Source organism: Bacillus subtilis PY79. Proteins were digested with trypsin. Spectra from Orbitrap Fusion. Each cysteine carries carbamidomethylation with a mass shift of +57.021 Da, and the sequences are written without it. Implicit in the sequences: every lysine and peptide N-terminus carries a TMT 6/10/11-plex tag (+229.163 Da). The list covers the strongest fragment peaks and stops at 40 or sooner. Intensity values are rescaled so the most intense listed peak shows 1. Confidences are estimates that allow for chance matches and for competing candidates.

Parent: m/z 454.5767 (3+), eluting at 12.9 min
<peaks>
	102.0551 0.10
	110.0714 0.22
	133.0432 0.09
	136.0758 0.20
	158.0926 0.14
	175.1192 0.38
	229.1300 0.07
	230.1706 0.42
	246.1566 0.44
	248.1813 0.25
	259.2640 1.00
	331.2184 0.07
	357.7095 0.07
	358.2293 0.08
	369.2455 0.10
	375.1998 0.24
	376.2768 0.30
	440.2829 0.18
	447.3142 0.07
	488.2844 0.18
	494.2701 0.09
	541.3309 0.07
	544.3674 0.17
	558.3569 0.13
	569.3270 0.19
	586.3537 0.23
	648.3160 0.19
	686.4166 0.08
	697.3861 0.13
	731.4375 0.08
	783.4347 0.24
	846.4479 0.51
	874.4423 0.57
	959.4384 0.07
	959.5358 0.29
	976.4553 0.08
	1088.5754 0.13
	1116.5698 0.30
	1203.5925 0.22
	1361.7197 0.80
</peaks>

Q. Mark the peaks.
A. 175.1192 -> y1, 246.1566 -> y2, 375.1998 -> y3, 488.2844 -> y4, 648.3160 -> y5, 976.4553 -> y8, 586.3537 -> b3, 357.7095 -> b4++, 874.4423 -> b5, 494.2701 -> b6++, 1116.5698 -> b7, 158.0926 -> y1-NH3, 229.1300 -> y2-NH3, 440.2829 -> b2-NH3, 569.3270 -> b3-NH3, 697.3861 -> b4-NH3, 558.3569 -> a3, 846.4479 -> a5, 1088.5754 -> a7, 1361.7197 -> precursor, 102.0551 -> Imm-E, 133.0432 -> Imm-C(cam), 230.1706 -> tag ion

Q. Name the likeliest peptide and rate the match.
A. {"RAEQCIEAR": 0.99}